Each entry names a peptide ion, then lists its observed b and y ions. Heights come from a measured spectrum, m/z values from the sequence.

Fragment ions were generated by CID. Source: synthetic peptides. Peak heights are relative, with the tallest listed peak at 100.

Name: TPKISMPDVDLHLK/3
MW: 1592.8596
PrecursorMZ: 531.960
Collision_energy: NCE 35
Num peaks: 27
199.108 2 b2
255.674 4 y4^2
260.197 4 y2
313.187 2 y5^2
329.683 2 b6^2
362.721 24 y6^2
378.210 2 b7^2
397.256 5 y3
435.723 12 b8^2
440.287 14 b4
468.761 100 y8^2
485.257 6 b9^2
510.340 13 y4
527.319 1 b5
542.771 3 b10^2
577.797 2 y10^2
599.313 1 b11^2
625.367 35 y5
634.339 4 y11^2
658.359 64 b6
667.842 6 b12^2
698.387 15 y12^2
724.435 31 y6
746.913 2 y13^2
839.462 13 y7
870.439 19 b8
936.515 17 y8

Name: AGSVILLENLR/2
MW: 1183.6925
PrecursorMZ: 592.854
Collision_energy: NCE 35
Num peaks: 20
175.119 2 y1
216.098 2 b3
288.203 9 y2
315.166 10 b4
402.246 31 y3
428.250 27 b5
435.774 3 y7^2
485.308 3 y8^2
528.824 4 y9^2
531.289 86 y4
541.334 35 b6
557.335 1 y10^2
644.373 84 y5
654.419 32 b7
757.457 100 y6
783.461 15 b8
870.541 54 y7
897.504 5 b9
969.609 2 y8
1010.588 9 b10

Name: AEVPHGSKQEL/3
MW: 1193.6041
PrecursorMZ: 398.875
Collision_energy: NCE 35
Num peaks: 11
132.102 2 y1
201.087 26 b2
267.637 2 b5^2
300.155 4 b3
339.664 1 b7^2
389.203 8 y3
448.235 34 y8^2
497.769 100 y9^2
532.262 17 b10^2
562.291 32 y10^2
661.352 4 y6

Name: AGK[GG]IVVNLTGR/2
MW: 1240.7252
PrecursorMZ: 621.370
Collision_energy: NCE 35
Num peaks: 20
232.140 12 y2
333.188 22 y3
371.204 54 b3
398.737 30 b7^2
446.272 17 y4
455.279 4 b8^2
484.288 69 b4
534.314 6 b10^2
557.341 46 y9^2
560.315 49 y5
583.356 49 b5
585.851 7 y10^2
659.383 64 y6
682.425 32 b6
758.452 100 y7
796.468 7 b7
871.536 71 y8
909.552 16 b8
1010.599 13 b9
1067.621 2 b10

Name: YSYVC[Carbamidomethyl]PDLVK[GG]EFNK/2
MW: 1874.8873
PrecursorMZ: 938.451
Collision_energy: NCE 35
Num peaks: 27
408.224 4 y3
414.166 6 b3
513.234 8 b4
537.267 9 y4
602.322 4 y9^2
673.265 11 b5
682.337 20 y10^2
731.872 8 y11^2
770.318 1 b6
779.405 24 y5
808.377 1 b12^2
813.403 20 y12^2
856.919 5 y13^2
865.398 4 b13^2
878.473 13 y6
885.345 5 b7
991.557 8 y7
998.429 4 b8
1097.497 8 b9
1106.584 4 y8
1203.637 100 y9
1339.635 6 b10
1363.667 64 y10
1462.736 9 y11
1468.678 4 b11
1615.746 3 b12
1729.789 1 b13

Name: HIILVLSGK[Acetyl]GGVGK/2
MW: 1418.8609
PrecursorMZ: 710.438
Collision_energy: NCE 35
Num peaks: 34
204.134 1 y2
251.150 26 b2
303.203 4 y3
360.224 4 y4
364.234 18 b3
388.755 4 b7^2
417.246 13 y5
422.748 2 y9^2
472.282 2 y10^2
477.318 19 b4
502.319 2 b9^2
528.824 14 y11^2
559.340 8 b11^2
576.387 39 b5
585.366 3 y12^2
587.351 13 y6
608.874 3 b12^2
637.385 8 b13^2
641.908 4 y13^2
644.373 56 y7
689.471 36 b6
731.405 49 y8
776.503 25 b7
833.524 5 b8
844.489 58 y9
943.557 38 y10
1003.630 17 b9
1056.641 45 y11
1060.651 8 b10
1117.673 5 b11
1169.725 100 y12
1216.741 20 b12
1273.763 20 b13
1282.809 7 y13

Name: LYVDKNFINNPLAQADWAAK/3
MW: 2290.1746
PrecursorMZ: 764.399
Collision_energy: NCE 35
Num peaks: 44
277.155 9 b2
289.187 5 y3
376.223 4 b3
395.198 2 y7^2
430.717 2 y8^2
440.732 1 b7^2
475.266 12 y4
491.250 3 b4
497.274 2 b8^2
535.785 79 y10^2
554.295 6 b9^2
590.293 30 y5
592.807 21 y11^2
611.317 26 b10^2
619.345 3 b5
649.828 10 y12^2
659.843 14 b11^2
661.330 45 y6
706.370 11 y13^2
716.385 32 b12^2
733.388 7 b6
751.904 13 b13^2
779.904 2 y14^2
789.389 80 y7
815.933 26 b14^2
836.926 2 y15^2
851.452 22 b15^2
860.426 95 y8
880.456 14 b7
900.973 7 y16^2
908.965 15 b16^2
958.487 24 y17^2
973.510 18 y9
993.540 33 b8
1002.005 15 b17^2
1008.021 100 y18^2
1037.523 15 b18^2
1070.563 51 y10
1073.042 19 b19^2
1089.553 7 y19^2
1107.583 13 b9
1184.606 6 y11
1221.626 21 b10
1298.649 4 y12

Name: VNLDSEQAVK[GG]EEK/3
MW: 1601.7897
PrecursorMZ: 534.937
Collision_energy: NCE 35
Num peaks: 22
214.119 11 b2
276.155 3 y2
327.203 3 b3
373.706 4 y5^2
405.198 4 y3
409.224 4 y6^2
442.230 2 b4
473.254 3 y7^2
529.262 8 b5
581.291 19 y9^2
599.807 2 b10^2
638.804 34 y10^2
647.336 11 y4
658.304 2 b6
664.328 2 b11^2
695.346 100 y11^2
728.849 2 b12^2
746.404 7 y5
752.368 31 y12^2
786.363 2 b7
817.441 3 y6
857.400 3 b8

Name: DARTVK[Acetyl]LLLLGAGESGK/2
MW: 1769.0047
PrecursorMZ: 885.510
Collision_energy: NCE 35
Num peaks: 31
291.166 6 y3
343.172 1 b3
420.209 2 y4
470.285 2 b8^2
477.230 9 y5
526.827 2 b9^2
543.289 2 b5
548.267 4 y6
605.289 26 y7
611.880 1 b11^2
713.394 6 b6
714.427 2 y14^2
718.373 17 y8
792.478 3 y15^2
812.457 1 b16^2
826.478 9 b7
827.996 100 y16^2
831.457 14 y9
939.562 16 b8
944.541 7 y10
1052.646 21 b9
1057.625 5 y11
1165.730 30 b10
1222.752 6 b11
1227.731 3 y12
1293.789 9 b12
1350.810 3 b13
1427.847 2 y14
1479.853 10 b14
1566.885 3 b15
1623.906 2 b16

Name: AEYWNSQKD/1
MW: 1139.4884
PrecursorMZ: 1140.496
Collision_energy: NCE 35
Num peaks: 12
364.150 4 b3
390.198 3 y3
477.230 13 y4
550.230 8 b4
591.273 25 y5
664.273 11 b5
751.305 29 b6
777.353 37 y6
879.363 31 b7
940.416 100 y7
1007.458 20 b8
1069.458 2 y8

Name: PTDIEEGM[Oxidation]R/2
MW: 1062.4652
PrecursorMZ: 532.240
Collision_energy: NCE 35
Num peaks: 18
175.119 10 y1
199.108 15 b2
314.135 40 b3
322.154 83 y2
375.676 1 y6^2
379.176 24 y3
427.219 26 b4
433.190 1 y7^2
483.713 32 y8^2
508.218 42 y4
556.261 18 b5
637.261 87 y5
685.304 11 b6
742.325 2 b7
750.345 33 y6
865.372 100 y7
889.361 7 b8
966.420 42 y8

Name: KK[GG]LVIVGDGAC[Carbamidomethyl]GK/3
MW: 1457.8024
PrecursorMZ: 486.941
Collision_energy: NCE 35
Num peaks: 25
204.134 3 y2
292.200 1 b4^2
304.129 3 y6^2
332.640 4 y7^2
348.742 15 b5^2
364.165 8 y3
371.240 2 b2
382.174 39 y8^2
398.276 100 b6^2
426.787 31 b7^2
435.202 6 y4
438.716 7 y9^2
492.223 6 y5
512.811 4 b9^2
544.792 2 y11^2
548.330 4 b10^2
583.393 20 b4
607.250 25 y6
628.345 5 b11^2
656.856 1 b12^2
664.272 80 y7
665.861 14 y12^2
696.477 34 b5
763.340 15 y8
795.545 8 b6

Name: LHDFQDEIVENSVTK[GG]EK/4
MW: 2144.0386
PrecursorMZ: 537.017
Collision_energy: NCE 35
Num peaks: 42
183.592 2 b3^2
251.150 2 b2
276.155 3 y2
307.166 4 y7^3
310.174 3 y4^2
321.156 15 b5^2
359.708 2 y5^2
366.177 2 b3
378.669 13 b6^2
383.203 9 y9^3
403.224 2 y6^2
420.898 21 y10^3
443.190 43 b7^2
460.246 5 y7^2
463.912 3 y11^3
499.733 52 b8^2
502.254 12 y12^3
513.246 8 b4
518.293 61 y3
524.767 19 y8^2
549.267 5 b9^2
574.301 100 y9^2
593.964 2 y14^3
613.788 5 b10^2
619.341 21 y4
623.971 3 b15^3
630.843 53 y10^2
632.306 6 y15^3
641.304 10 b5
666.985 2 b16^3
670.810 2 b11^2
677.992 6 y16^3
695.365 16 y11^2
714.326 10 b12^2
718.409 3 y5
752.878 19 y12^2
756.331 5 b6
763.860 1 b13^2
805.441 1 y6
885.374 16 b7
998.458 3 b8
999.974 1 b16^2